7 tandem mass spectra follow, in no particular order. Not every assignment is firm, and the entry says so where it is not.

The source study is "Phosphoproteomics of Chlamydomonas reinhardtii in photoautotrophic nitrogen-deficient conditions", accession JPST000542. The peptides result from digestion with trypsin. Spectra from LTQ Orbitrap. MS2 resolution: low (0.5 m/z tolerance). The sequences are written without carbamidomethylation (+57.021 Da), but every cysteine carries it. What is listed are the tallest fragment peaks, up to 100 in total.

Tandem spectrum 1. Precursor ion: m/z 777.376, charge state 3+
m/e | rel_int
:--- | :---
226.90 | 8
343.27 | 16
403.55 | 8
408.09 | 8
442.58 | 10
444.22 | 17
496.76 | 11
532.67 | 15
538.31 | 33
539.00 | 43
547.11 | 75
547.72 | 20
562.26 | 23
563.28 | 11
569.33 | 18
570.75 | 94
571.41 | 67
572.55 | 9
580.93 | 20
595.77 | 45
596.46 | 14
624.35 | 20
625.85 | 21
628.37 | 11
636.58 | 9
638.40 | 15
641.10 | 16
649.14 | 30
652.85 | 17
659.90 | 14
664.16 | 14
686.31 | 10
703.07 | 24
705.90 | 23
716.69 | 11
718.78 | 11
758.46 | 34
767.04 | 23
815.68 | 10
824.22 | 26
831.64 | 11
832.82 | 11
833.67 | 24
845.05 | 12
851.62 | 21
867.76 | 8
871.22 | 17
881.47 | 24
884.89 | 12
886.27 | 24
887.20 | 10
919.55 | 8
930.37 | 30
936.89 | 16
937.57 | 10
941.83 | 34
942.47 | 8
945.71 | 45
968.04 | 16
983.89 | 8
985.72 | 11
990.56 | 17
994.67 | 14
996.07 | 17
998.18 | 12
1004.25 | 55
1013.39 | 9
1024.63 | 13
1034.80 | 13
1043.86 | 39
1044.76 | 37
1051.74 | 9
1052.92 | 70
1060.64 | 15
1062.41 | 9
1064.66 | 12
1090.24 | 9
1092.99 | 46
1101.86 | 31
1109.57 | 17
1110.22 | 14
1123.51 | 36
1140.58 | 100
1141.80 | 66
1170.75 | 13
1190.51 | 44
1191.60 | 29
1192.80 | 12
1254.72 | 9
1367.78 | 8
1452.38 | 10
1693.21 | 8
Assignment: ILGREPTS(+79.97)QQPNNNEQTPVK
Est. probability: 75%
Other contenders: ILGREPT(+79.97)SQQPNNNEQTPVK - 25%
These differ only in where the modification sits.
Ion assignments, assuming the first:
y3: 343.27
y4: 444.22
y7++: 408.09
y10: 1140.58
y10++: 570.75
y15++: 881.47
y18++: 1052.92
b2: 226.90
b5: 569.33
b9: 1062.41
b10: 1190.51
b10++: 595.77
b13++: 758.46
b17++: 994.67
b19++: 1092.99
b10-H3PO4++: 547.11
a6: 638.40
b14++ or y7: 815.68
b17-H3PO4++ or y16++: 945.71
b10 M+1: 1191.60

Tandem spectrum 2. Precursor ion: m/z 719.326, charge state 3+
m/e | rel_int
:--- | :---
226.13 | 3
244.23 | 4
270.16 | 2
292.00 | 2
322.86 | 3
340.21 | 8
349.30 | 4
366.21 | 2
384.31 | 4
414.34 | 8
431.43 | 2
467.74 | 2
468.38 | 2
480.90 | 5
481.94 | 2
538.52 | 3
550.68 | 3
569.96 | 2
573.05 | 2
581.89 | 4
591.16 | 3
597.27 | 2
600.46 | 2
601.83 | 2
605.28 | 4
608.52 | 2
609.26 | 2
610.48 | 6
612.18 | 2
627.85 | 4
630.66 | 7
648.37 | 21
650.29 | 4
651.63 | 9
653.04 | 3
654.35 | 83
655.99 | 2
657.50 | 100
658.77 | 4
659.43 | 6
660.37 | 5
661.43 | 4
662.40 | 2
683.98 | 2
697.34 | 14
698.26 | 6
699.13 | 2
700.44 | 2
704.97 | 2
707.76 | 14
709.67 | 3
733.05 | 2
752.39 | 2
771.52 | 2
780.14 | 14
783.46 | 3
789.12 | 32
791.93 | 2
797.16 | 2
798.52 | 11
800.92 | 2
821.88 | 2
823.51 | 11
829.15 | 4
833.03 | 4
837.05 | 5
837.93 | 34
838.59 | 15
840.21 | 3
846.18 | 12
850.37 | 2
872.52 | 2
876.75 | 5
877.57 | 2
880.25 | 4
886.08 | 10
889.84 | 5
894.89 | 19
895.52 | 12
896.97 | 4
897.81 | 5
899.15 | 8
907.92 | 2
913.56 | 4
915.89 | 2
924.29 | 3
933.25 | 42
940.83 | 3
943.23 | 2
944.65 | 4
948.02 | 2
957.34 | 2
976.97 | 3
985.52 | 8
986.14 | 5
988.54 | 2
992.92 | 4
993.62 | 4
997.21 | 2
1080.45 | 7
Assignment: T(+79.97)SVNPLERVS(+79.97)DTPADGIPK
Est. probability: 45%
Other contenders: TS(+79.97)VNPLERVS(+79.97)DTPADGIPK - 40%; T(+79.97)SVNPLERVSDT(+79.97)PADGIPK - 5%
These differ only in where the modification sits.
Ion assignments, assuming the first:
y2: 244.23
y4: 414.34
y6: 600.46
y7: 697.34
y8: 798.52
y9: 913.56
y10: 1080.45
y15++: 837.93
y16++: 894.89
y16-H3PO4++: 846.18
y16-H2O++: 886.08
b3-H3PO4: 270.16
b4-H3PO4: 384.31
b17-H3PO4++: 907.92
y15-H3PO4++ or y14++: 789.12
y7 M+1: 698.26

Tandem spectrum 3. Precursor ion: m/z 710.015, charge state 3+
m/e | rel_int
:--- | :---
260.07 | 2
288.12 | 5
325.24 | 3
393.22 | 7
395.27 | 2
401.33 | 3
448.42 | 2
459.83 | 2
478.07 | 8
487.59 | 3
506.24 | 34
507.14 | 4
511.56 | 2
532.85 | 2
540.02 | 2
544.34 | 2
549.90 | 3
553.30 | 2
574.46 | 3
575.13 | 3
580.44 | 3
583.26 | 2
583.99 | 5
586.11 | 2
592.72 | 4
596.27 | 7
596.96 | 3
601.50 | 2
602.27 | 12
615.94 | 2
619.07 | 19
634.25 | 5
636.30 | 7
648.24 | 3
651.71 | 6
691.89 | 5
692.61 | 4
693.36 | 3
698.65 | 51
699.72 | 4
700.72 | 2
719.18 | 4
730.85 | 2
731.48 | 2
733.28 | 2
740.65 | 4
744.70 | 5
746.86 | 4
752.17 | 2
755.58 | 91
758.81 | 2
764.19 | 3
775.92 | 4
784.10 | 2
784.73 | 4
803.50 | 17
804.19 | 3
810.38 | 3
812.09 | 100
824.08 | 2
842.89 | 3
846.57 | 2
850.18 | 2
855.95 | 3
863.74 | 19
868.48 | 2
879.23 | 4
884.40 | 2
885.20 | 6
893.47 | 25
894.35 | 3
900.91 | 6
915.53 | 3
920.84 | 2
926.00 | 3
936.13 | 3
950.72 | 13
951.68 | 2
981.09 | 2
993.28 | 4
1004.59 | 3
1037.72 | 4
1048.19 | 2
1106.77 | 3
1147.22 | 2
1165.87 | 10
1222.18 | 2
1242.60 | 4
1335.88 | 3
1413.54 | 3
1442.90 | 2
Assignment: (+42.01)-GENYLNSPISLIS(+79.97)KSDIR
Est. probability: 70%
Other contenders: (+42.01)-GENYLNSPISLISKS(+79.97)DIR - 20%; (+42.01)-GENYLNSPIS(+79.97)LISKSDIR - 5%
These differ only in where the modification sits.
Ion assignments, assuming the first:
y2: 288.12
y9++: 549.90
y12++: 698.65
y13++: 755.58
y14++: 812.09
y15++: 893.47
y16++: 950.72
b5: 619.07
b6: 733.28
b15++: 863.74
b5-NH3: 602.27
b4 or y8++: 506.24

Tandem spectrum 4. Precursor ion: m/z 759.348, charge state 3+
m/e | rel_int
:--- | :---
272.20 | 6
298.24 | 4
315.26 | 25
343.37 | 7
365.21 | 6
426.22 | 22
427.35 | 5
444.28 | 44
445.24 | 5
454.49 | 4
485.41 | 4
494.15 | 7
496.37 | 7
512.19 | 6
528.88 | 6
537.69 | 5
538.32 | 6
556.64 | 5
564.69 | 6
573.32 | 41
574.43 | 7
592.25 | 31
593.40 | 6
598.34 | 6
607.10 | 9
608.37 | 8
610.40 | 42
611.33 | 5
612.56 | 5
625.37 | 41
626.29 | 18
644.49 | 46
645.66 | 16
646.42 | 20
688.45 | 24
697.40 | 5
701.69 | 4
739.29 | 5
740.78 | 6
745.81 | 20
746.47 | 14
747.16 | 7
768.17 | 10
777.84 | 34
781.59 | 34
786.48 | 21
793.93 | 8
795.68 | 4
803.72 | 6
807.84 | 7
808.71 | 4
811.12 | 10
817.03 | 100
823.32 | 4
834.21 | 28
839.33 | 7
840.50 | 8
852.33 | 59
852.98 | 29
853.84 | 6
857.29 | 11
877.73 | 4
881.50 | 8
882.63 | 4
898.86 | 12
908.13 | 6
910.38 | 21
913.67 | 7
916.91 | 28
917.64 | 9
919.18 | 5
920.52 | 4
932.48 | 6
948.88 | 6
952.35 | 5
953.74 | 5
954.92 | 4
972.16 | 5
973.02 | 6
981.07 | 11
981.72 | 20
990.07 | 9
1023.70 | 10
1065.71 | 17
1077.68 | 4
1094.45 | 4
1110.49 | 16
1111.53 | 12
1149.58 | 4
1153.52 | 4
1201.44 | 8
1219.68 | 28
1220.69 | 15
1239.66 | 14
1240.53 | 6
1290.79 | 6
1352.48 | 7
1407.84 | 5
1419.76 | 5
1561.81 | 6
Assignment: EAS(+79.97)LELPAGEAAEAAAAAEEPAK
Est. probability: 99%
Monoisotopic mass: 2275.0257 Da
Cleavages seen: 12 of 22
Order taken from the database: E1-L4, P7-A12, E13-A14, P21-A22
Ion assignments:
y3: 315.26
y4: 444.28
y5: 573.32
y6: 644.49
y8: 786.48
y17++: 777.84
y18++: 834.21
y19++: 898.86
b12: 1219.68
b14: 1419.76
b15++: 745.81
b16: 1561.81
b16++: 781.59
b17++: 817.03
b18++: 852.33
b19++: 916.91
b20++: 981.72
b22++: 1065.71
y3-NH3: 298.24
y9-NH3: 840.50
b5-H2O: 592.25
b6-H3PO4: 625.37
b17-H3PO4++: 768.17
b20-H3PO4++: 932.48
b21-H3PO4++: 981.07
a9: 920.52
b12++ or b5: 610.40
y4 M+1: 445.24
y5 M+1: 574.43
b5-H2O M+1: 593.40
b6-H3PO4 M+1: 626.29
y6 M+1: 645.66
b12 M+1: 1220.69

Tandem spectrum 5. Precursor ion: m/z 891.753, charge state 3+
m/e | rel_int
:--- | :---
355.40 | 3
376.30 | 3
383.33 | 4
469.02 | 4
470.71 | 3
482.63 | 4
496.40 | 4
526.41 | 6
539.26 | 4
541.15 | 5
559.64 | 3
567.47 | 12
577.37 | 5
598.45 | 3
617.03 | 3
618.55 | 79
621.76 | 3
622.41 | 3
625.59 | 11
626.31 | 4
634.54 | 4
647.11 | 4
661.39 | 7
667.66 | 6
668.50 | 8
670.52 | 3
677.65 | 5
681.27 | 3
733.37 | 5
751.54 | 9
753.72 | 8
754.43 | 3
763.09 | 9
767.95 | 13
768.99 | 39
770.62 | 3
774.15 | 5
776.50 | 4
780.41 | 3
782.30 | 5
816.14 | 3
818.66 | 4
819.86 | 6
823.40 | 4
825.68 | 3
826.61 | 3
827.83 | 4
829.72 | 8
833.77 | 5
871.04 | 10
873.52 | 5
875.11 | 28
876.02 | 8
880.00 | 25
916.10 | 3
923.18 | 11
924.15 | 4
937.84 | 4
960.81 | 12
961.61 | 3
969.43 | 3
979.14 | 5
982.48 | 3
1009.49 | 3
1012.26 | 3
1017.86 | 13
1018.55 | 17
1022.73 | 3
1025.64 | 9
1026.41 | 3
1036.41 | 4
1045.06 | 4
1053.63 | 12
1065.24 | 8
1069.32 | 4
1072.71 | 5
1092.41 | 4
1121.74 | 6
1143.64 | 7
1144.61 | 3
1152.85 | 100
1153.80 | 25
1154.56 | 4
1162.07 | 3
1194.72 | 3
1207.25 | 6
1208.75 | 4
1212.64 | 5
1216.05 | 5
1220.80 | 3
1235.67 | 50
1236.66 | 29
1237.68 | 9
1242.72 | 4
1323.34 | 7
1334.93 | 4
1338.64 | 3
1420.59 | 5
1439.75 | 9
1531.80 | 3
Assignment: TST(+79.97)PTADNVATEAVPSNADALALHAR
Est. probability: 60%
Other contenders: T(+79.97)STPTADNVATEAVPSNADALALHAR - 20%; TS(+79.97)TPTADNVATEAVPSNADALALHAR - 20%
These differ only in where the modification sits.
Ion assignments, assuming the first:
y3: 383.33
y4: 496.40
y5: 567.47
y7: 751.54
y12: 1235.67
y12++: 618.55
y15++: 767.95
y16++: 818.66
y19++: 960.81
y20++: 1017.86
y21++: 1053.63
y23++: 1152.85
b7: 754.43
b16-H3PO4++: 763.09
y12 M+1: 1236.66

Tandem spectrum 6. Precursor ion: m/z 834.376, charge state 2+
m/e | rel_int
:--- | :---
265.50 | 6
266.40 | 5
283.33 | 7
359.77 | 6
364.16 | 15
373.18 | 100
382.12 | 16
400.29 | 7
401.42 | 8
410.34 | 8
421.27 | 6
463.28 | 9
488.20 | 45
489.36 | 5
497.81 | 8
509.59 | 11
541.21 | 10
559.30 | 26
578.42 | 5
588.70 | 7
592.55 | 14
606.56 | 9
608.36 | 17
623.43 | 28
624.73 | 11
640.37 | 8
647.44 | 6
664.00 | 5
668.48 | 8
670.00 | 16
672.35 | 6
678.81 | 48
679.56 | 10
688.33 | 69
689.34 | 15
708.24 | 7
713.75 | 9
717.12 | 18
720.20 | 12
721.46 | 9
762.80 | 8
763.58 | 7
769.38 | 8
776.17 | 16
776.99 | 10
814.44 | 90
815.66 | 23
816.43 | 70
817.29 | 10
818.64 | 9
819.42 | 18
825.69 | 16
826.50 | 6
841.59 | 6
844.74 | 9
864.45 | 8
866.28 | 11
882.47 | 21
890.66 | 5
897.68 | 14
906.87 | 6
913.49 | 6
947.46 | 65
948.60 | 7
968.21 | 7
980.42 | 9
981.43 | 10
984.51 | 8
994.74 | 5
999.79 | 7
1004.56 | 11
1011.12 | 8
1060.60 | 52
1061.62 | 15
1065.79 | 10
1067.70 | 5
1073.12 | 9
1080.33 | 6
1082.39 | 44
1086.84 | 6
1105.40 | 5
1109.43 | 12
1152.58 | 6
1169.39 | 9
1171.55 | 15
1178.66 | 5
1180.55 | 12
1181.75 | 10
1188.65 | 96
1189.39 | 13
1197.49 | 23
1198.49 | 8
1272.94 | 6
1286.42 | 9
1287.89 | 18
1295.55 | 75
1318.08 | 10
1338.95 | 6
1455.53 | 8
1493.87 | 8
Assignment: VNS(+79.97)VQLMQEADPTR
Est. probability: 99%
Monoisotopic mass: 1666.7386 Da
Cleavages seen: 9 of 13
Order taken from the database: V1-S3, P12-R14
Ion assignments:
y3: 373.18
y4: 488.20
y5: 559.30
y6: 688.33
y7: 816.43
y8: 947.46
y9: 1060.60
y10: 1188.65
y11: 1287.89
b5: 608.36
b6: 721.46
b8: 980.42
b9: 1109.43
b10: 1180.55
b11: 1295.55
y10-NH3: 1171.55
y12-H3PO4++: 678.81
b3-H3PO4: 283.33
b3-NH3: 364.16
b4-H3PO4: 382.12
b4-NH3: 463.28
b6-H3PO4: 623.43
b8-H3PO4: 882.47
b10-H3PO4: 1082.39
b11-H3PO4: 1197.49
a10: 1152.58
precursor-H2O++: 825.69
y4 M+1: 489.36
y6 M+1: 689.34
y7 M+1: 817.29
y8 M+1: 948.60
y9 M+1: 1061.62
b11-H3PO4 M+1: 1198.49

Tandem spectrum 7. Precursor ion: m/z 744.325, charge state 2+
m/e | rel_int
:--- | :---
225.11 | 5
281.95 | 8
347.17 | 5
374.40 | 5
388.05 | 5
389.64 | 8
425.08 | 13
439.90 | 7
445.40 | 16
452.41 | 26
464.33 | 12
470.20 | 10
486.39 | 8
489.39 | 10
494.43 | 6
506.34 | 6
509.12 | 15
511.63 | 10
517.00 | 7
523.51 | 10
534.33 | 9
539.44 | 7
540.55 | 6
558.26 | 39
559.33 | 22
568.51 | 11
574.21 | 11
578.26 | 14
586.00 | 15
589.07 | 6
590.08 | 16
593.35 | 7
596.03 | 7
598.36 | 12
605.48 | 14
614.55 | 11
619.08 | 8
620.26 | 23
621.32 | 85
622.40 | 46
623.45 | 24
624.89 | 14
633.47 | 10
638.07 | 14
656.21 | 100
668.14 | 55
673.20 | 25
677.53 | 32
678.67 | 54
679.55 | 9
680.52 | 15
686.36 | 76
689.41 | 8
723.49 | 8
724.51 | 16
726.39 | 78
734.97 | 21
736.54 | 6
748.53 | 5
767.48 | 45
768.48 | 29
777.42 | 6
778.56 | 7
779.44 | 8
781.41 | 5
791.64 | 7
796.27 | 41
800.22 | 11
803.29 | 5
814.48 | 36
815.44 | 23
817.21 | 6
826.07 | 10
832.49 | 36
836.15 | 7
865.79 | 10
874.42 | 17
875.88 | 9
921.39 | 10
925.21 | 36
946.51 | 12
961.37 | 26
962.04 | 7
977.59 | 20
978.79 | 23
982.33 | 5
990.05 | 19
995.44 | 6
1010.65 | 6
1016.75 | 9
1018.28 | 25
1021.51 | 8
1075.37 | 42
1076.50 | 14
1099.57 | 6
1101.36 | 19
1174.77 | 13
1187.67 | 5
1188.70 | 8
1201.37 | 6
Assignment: ELGLGGSAM(+15.99)PS(+79.97)TGSK
Est. probability: 55%
Other contenders: ELGLGGSAM(+15.99)PSTGS(+79.97)K - 30%; ELGLGGSAM(+15.99)PST(+79.97)GSK - 10%
These differ only in where the modification sits.
Ion assignments, assuming the first:
y6: 656.21
y7: 803.29
y8: 874.42
y9: 961.37
y10: 1018.28
y11: 1075.37
b5: 470.20
b9: 832.49
y6-H3PO4: 558.26
y11-H3PO4++: 489.39
b2-H2O: 225.11
b6-H2O: 509.12
b12-H3PO4: 1099.57
y11 M+1: 1076.50